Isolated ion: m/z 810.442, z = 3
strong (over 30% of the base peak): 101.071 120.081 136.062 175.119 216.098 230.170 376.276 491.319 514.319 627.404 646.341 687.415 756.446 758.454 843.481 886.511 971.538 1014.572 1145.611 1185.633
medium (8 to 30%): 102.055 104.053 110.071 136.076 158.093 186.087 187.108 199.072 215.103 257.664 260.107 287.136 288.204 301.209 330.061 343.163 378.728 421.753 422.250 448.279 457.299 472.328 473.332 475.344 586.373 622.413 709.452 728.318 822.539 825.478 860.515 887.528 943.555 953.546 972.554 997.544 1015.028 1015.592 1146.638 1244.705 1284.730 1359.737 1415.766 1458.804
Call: [TMT6plex]-NLGIESQVDVMQQATNAILR [99%]
Elemental formula: C100[13C]4H178N29[15N]O34S | Calculated monoisotopic mass: 2428.2947 Da | Cleavages seen: 16 of 19 | Source protein: Probable ATP-dependent RNA helicase DDX46 (Ddx46, Q62780) | Organism: Rattus norvegicus | Precursor neutral mass: 2428.304 Da | Stretches of unproven order: N1-L2, V8-D9, A17-I18
Fragment ions: 627.404 -> b(4), 756.446 -> b(5), 1185.633 -> b(9), 514.319 -> b(3), 886.511 -> y(8), 1014.572 -> y(9), 175.119 -> y(1), 758.454 -> y(7), 971.538 -> b(7), 1145.611 -> y(10), 230.170 -> intact tag, 101.071 -> immonium Q, 216.098 -> internal SQ, 687.415 -> y(6), 843.481 -> b(6), 102.055 -> immonium E, 997.544 -> y(9)-NH3, 187.108 -> internal VD-CO, 104.053 -> immonium M, 260.107 -> internal MQ, 288.204 -> y(2), 586.373 -> y(5), 472.328 -> y(4), 343.163 -> internal QVD, 215.103 -> internal VD, 186.087 -> internal NA, 457.299 -> b(2), 158.093 -> y(1)-NH3, 287.136 -> internal ATN

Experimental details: The biological material was derived from Rattus norvegicus. Experimental condition: strain: INS-1E; material: cell lysate; medium: Krebs-Ringer bicarbonate HEPES buffer; extract: TiO2 phosphopeptide-enriched; multiplexed conditions: high glucose 16.7 mM and low glucose 2.5 mM at 5, 30 and 60 min. Digestion was done with trypsin. Acquisition instrument: LTQ Orbitrap Elite.